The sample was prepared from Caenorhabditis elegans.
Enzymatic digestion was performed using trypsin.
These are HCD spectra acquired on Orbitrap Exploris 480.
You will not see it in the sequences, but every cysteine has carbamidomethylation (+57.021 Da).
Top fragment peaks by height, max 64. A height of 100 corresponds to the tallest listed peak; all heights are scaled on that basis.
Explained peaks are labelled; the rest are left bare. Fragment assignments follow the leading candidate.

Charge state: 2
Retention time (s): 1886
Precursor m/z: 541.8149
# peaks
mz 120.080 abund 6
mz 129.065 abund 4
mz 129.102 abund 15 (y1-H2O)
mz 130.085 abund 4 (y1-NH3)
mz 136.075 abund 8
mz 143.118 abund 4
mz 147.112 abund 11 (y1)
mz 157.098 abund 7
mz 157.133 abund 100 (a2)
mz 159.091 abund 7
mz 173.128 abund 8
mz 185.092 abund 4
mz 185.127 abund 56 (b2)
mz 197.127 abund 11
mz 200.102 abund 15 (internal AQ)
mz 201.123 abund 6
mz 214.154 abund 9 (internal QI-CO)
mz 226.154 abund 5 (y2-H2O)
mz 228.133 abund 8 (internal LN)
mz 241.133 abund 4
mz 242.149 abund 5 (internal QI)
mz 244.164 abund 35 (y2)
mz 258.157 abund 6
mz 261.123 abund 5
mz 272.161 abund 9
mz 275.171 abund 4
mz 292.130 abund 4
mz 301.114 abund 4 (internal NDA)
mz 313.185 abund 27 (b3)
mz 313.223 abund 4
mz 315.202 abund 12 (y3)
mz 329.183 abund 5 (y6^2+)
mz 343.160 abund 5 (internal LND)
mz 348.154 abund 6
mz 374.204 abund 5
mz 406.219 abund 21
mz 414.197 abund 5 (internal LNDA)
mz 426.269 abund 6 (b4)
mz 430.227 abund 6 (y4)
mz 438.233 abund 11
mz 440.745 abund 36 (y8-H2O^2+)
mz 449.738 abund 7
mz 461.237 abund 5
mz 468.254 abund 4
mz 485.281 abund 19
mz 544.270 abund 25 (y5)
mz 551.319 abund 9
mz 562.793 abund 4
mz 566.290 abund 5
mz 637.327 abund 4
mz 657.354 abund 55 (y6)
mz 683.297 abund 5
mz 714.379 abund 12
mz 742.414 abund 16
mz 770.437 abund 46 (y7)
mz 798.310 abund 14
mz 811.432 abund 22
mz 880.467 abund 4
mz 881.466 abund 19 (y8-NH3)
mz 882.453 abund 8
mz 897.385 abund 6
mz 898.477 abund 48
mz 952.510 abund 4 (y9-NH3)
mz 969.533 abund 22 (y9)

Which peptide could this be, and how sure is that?
1. LAQILNDAPK | 0.99

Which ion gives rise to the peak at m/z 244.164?
The ion at m/z 244.164 is y2, corresponding to the last 2 residues (PK), charge 1+.

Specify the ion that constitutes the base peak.
The m/z 157.133 peak is a2, meaning the first 2 residues (LA), charge 1+, minus CO.